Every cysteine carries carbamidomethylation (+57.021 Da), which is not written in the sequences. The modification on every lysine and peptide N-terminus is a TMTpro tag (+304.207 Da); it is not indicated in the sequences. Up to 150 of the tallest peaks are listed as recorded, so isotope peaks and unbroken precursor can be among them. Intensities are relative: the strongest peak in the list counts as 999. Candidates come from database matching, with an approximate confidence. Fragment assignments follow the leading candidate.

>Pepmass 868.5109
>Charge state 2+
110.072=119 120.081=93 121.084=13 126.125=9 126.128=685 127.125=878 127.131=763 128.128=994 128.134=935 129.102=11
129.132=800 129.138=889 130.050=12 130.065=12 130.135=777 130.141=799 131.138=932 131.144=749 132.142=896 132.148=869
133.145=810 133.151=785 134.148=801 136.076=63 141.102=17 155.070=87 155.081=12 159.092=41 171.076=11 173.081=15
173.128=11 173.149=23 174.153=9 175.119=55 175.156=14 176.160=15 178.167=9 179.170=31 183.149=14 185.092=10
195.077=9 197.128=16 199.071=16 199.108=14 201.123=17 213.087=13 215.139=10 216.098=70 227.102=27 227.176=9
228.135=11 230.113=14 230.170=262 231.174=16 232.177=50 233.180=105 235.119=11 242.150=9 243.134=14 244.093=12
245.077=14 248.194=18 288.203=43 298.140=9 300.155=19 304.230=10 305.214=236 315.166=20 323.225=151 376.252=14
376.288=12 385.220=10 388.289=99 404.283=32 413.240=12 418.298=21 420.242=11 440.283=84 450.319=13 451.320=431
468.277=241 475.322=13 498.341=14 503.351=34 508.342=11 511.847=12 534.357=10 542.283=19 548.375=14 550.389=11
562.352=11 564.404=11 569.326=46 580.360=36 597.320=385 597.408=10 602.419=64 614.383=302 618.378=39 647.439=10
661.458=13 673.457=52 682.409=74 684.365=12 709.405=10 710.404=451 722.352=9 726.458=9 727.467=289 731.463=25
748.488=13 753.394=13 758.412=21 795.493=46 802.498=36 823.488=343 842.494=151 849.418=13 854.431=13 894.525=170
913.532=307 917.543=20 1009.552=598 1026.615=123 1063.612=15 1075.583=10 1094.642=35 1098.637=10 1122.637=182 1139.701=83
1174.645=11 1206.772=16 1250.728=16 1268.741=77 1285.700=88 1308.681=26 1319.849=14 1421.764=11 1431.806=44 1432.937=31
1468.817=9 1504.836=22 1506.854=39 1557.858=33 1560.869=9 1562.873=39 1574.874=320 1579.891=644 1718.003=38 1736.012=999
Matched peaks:
y1+ +K: 451.320
y2+ +Y: 614.383
y3+ +I: 727.467
y4+ +D: 842.494
y5+ +A: 913.532
y6+ +I: 1026.615
y7+ +L: 1139.701
y8+ +E: 1268.741
b1+ +Y: 468.277
b2+ +E: 597.320
b3+ +L: 710.404
b4+ +I: 823.488
b5+ +A: 894.525
b6+ +D: 1009.552
b7+ +I: 1122.637
b8+ +Y: 1285.700
y4-NH3++: 413.240
y8-H2O+: 1250.728
a1+: 440.283
a2+: 569.326
a3+: 682.409
a4+: 795.493
a7+: 1094.642
parent+: 1736.012
int. EL-CO: 215.139
int. LI: 227.176
int. EL: 243.134
int. IAD: 300.155
imm. Y: 136.076
whole tag: 305.214
reporter ion: 126.125
reporter ion: 126.128
reporter ion: 127.125
reporter ion: 127.131
reporter ion: 128.128
reporter ion: 128.134
reporter ion: 129.132
reporter ion: 129.138
reporter ion: 130.135
reporter ion: 130.141
reporter ion: 131.138
reporter ion: 131.144
reporter ion: 132.142
reporter ion: 132.148
reporter ion: 133.145
reporter ion: 133.151
reporter ion: 134.148
Leading candidate: YELIADIYK (prob. 99%)
Modifications: only the fixed ones
Elemental formula: C70[13C]14H132N12[15N]4O22
Calculated mass: 1735.0053 Da
Share of listed intensity explained: 84%
Backbone bonds with an ion: 8 of 8
Source protein: Dedicator of cytokinesis protein 9 isoform X1 (DOCK9, A0A9F2MW45)
Location: 1727-1735
Species: Python bivittatus

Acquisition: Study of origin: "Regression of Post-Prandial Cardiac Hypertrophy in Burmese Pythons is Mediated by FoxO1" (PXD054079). The biological material was derived from Python bivittatus. Sample conditions: material: heart ventricle tissue; mixed: pooled feeding timepoints (TMT multiplex). Enzyme used for proteolysis: trypsin. Which instrument? Q Exactive HF-X. Fragments with a clear isotope pattern were recalculated as singly charged ions.